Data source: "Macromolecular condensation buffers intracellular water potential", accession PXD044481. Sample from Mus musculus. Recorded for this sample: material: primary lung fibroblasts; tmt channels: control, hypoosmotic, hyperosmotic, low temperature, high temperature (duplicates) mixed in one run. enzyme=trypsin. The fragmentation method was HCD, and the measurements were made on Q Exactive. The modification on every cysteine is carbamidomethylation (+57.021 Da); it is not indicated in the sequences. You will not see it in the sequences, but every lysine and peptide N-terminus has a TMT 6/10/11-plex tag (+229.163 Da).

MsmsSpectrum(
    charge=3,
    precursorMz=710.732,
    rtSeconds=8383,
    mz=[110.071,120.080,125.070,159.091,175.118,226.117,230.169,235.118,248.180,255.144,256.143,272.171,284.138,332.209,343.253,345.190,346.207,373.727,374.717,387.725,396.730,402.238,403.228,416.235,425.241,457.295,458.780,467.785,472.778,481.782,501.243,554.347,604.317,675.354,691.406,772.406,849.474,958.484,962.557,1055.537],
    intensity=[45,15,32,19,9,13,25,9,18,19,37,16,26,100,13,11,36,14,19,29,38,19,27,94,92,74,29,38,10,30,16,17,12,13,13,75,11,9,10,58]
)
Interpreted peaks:
416.235,b6-H2O 2+
425.241,b6 2+
772.406,y7
457.295,b2
1055.537,y9
110.071,imm H
396.730,b5 2+
256.143,int. PW-CO
346.207,b4 2+
481.782,b7 2+
387.725,b5-H2O 2+
284.138,int. PW
230.169,tag ion
159.091,imm W
255.144,y2-NH3
554.347,b3
501.243,int. PAGFQ
272.171,y2
120.080,imm F
691.406,b4
675.354,y6
226.117,int. QP
343.253,b1
604.317,y5
849.474,b6
472.778,b7-H2O 2+
962.557,b7
175.118,y1
235.118,int. PH
958.484,y8
Candidates:
- LNPHTGLLPWPAGFQPR	0.99
Modified residues: only the fixed ones; Bonds covered: 14 of 16; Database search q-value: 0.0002; Source protein: Lethal(2) giant larvae protein homolog 1 (Llgl1, Q80Y17); Location: 573-589